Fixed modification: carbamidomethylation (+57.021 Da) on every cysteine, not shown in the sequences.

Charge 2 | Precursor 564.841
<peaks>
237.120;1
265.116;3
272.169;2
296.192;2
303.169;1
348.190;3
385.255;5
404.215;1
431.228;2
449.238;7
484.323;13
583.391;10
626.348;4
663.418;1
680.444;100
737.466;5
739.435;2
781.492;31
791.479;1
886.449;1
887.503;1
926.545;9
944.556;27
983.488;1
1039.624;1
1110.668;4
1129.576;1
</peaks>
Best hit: ALYTPVVLPR
Match probability: 0.99
Elemental formula: C54H89N13O13 | Monoisotopic mass: 1127.6703 Da | Matched intensity: 89% | Backbone bonds with an ion: 7 of 9 | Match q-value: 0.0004 | Protein match: Angiotensinogen (AGT, P01019) | Organism: Homo sapiens | Measured neutral mass: 1127.667 Da
Explained peaks:
272.169  y2
385.255  y3
484.323  y4
583.391  y5
680.444  y6
781.492  y7
944.556  y8
348.190  b3
449.238  b4
663.418  y6-NH3
926.545  y8-H2O
1039.624  y9-H2O
431.228  b4-H2O
265.116  int(YT)

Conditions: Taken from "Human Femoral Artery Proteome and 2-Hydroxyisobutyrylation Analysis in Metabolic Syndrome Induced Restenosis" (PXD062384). Biological source: Homo sapiens. The digestion used trypsin. Measurements were performed with timsTOF Pro as the instrument. Peaks come from MaxQuant's processed lists, in which most multiply charged fragments are given as 1+.